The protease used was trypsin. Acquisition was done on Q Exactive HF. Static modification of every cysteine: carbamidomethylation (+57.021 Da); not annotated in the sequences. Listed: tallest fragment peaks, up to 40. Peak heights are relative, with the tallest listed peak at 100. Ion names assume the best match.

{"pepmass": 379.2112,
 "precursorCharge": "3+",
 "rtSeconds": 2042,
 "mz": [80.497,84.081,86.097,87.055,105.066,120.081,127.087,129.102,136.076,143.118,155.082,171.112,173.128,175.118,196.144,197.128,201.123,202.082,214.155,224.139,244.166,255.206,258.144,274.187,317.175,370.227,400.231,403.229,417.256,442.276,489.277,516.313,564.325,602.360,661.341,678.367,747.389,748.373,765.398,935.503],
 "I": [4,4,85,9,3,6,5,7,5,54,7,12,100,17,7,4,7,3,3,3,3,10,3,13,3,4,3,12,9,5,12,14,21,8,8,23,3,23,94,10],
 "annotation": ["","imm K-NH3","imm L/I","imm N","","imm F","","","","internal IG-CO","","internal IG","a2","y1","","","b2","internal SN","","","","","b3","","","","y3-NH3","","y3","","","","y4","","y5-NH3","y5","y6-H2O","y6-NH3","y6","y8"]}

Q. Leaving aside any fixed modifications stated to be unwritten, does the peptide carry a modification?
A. Modifications to report: none.

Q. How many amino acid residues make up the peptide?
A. 10 amino acid residues.

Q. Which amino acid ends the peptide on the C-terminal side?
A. It is arginine (R).

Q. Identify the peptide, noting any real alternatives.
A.
  SIGLSNFNKR, probability 0.99

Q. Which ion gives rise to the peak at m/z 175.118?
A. The m/z 175.118 peak is y1, meaning the last residue (R), charge 1+.

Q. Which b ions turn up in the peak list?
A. b2 and b3.

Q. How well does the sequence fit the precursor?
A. Theoretical m/z = 379.2121, thus error = -2.4 ppm.